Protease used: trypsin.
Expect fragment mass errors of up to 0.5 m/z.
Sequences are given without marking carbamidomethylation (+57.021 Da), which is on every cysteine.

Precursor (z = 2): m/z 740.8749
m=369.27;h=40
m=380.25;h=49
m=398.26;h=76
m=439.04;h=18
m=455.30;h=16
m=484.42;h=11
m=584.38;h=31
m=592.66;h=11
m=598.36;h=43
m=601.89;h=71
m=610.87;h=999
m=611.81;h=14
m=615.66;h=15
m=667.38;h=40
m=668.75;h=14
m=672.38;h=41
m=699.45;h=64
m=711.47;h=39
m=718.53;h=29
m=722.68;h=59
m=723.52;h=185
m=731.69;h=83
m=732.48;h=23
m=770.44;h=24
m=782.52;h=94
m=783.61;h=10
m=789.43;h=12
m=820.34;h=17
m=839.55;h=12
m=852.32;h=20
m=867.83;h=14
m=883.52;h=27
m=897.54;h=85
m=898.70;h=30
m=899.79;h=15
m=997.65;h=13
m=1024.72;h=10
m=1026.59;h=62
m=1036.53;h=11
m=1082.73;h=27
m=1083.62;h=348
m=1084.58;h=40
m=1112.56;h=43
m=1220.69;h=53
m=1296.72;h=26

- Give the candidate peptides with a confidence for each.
  FIHGEDALNDAIR[Label:13C(6)15N(4)] (0.99)

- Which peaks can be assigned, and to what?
  369.27: y3; 598.36: y5; 711.47: y6; 782.52: y7; 897.54: y8; 1026.59: y9; 1083.62: y10; 1220.69: y11; 610.87: y11^2+; 667.38: y12^2+; 398.26: b3; 455.30: b4; 584.38: b5; 699.45: b6; 770.44: b7; 883.52: b8; 1112.56: b10; 1296.72: b12; 601.89: y11-H2O^2+; 380.25: b3-H2O; 731.69: precursor-H2O^2+; 783.61: y7 isotope; 898.70: y8 isotope